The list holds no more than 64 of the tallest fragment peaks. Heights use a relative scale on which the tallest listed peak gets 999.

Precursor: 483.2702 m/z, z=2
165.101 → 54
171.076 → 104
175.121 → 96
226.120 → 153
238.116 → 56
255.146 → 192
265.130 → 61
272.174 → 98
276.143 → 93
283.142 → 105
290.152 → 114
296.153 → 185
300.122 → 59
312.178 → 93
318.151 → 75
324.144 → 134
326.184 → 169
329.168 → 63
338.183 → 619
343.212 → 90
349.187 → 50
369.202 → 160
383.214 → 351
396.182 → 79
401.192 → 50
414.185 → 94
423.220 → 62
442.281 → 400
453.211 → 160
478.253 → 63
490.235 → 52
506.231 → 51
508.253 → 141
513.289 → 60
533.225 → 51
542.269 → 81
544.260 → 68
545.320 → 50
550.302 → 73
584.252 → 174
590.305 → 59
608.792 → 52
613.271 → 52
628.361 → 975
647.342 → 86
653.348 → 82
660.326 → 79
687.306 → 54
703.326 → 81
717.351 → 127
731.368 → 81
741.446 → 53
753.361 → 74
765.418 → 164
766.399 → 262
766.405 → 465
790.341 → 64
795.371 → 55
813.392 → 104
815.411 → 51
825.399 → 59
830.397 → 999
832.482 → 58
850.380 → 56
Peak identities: y1 (175.121); y2-NH3 (255.146); y2 (272.174); y3-NH3 (326.184); b3 (338.183); y3 (343.212); y6++ (383.214); y4 (442.281); y5 (628.361); y6 (765.418)
Top hit: TVHWVAPR [very high]
PTMs: none
Formula: C45H68N14O10
Precursor error: +1.6 ppm
Cleavages seen: 6 of 7
Neutral mass: 964.526 Da
Cleavage: one end was not made by the enzyme
Residues the ladder does not order: T1-V2

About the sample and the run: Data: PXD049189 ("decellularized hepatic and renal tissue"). The material is from Mus musculus. The protease used was trypsin. The spectra were recorded on impact II.